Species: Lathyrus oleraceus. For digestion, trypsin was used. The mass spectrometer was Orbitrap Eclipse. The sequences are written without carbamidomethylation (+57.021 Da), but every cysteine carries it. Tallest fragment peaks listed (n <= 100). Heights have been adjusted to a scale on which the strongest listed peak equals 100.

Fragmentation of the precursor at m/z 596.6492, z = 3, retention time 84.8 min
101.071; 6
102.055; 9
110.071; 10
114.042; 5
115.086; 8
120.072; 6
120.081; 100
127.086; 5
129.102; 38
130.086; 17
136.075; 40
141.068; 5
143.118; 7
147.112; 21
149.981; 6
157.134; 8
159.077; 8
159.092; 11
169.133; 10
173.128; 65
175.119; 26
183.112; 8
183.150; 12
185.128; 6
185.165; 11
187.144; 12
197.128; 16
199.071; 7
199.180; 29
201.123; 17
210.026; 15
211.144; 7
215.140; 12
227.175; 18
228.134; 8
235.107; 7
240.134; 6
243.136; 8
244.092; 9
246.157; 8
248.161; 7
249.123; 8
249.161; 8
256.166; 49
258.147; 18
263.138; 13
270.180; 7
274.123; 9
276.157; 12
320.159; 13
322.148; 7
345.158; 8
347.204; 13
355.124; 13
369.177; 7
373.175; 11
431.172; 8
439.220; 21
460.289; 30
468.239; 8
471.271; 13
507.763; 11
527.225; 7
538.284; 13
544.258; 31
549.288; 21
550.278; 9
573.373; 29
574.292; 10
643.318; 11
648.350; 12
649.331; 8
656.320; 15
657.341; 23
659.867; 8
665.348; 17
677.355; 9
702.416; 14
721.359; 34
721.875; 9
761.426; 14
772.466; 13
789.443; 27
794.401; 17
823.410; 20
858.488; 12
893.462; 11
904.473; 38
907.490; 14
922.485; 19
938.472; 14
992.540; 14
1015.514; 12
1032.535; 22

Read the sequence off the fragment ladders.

Precursor at m/z 596.6492 and 3+, hence neutral mass 1786.926 Da.

Start at 19.018 (water plus a proton) and follow the y series from the C-terminus:
y1 175.119: +156.101 = R
y2 246.157: +71.038 = A
y3 347.204: +101.047 = T
y4 460.289: +113.085 = L/I
y5 573.373: +113.084 = L/I
y6 702.416: +129.043 = E
y7 789.443: +87.027 = S
y8 904.473: +115.030 = D
y9 1032.535: +128.062 = Q
Remaining mass between the last y ion and MH+: 755.40 = an open gap

b ladder from the N-terminus, baseline proton = 1.007:
b2 274.123: +273.116 = a gap that could be C(+57.02) + L/I, or S + W
b3 345.158: +71.035 = A
b5 544.258: +199.100 = a gap that could be A + Q
b6 657.341: +113.083 = L/I

Across the two ladders, b 657.341 to the complement of y 1032.535: 99.06 = V

Reading, N- to C-terminus: [273.116]A[199.100]LVQDSELLTAR (unresolved stretches are given as masses). L = Leu or Ile.

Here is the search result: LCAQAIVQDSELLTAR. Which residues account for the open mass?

The gap of 273.116 is LC[+57.0215], calculated 273.115.
The gap of 199.100 is QA, calculated 199.096.
The peptide's calculated mass is 1786.925 Da.

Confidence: confident
Matched peaks:
imm(Q): 101.071
imm(E): 102.055
y1: 175.119
y2: 246.157
b2: 274.123
b3: 345.158
y3: 347.204
int CAQA: 431.172
y4: 460.289
y9-H2O^2: 507.763
b5-NH3: 527.225
b5: 544.258
y5: 573.373
b6: 657.341
y6: 702.416
y7: 789.443
y8: 904.473
y9-NH3: 1015.514
y9: 1032.535